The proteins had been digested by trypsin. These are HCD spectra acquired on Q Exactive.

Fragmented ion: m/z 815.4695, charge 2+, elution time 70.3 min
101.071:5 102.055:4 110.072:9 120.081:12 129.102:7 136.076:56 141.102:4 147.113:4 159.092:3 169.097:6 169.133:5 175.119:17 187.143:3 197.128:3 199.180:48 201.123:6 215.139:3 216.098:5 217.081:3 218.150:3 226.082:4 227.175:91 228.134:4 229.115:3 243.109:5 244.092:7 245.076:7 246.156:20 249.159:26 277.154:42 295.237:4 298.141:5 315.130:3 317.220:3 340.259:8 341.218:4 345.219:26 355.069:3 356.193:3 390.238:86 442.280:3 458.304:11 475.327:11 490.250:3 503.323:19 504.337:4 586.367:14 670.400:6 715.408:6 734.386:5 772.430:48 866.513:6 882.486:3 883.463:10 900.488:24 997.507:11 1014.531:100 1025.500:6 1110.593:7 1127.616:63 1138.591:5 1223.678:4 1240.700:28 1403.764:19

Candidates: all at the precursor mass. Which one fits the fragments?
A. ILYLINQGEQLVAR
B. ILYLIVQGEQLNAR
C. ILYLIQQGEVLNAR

A

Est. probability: 99%
Peak annotations: 175.119 [y1 +R], 246.156 [y2 +A], 458.304 [y4 +LV], 586.367 [y5 +Q], 715.408 [y6 +E], 772.430 [y7 +G], 900.488 [y8 +Q], 1014.531 [y9 +N], 1127.616 [y10 +I], 1240.700 [y11 +L], 1403.764 [y12 +Y], 227.175 [b2 +IL], 390.238 [b3 +Y], 503.323 [b4 +L], 882.486 [y8-H2O], 883.463 [y8-NH3], 997.507 [y9-NH3], 1110.593 [y10-NH3], 1223.678 [y11-NH3], 199.180 [a2], 475.327 [a4], 228.134 [internal-IN], 243.109 [internal-NQ], 249.159 [internal-LY-CO], 277.154 [internal-LY], 315.130 [internal-QGE], 341.218 [internal-LIN], 356.193 [internal-INQ], 101.071 [imm(Q)], 102.055 [imm(E)], 136.076 [imm(Y)]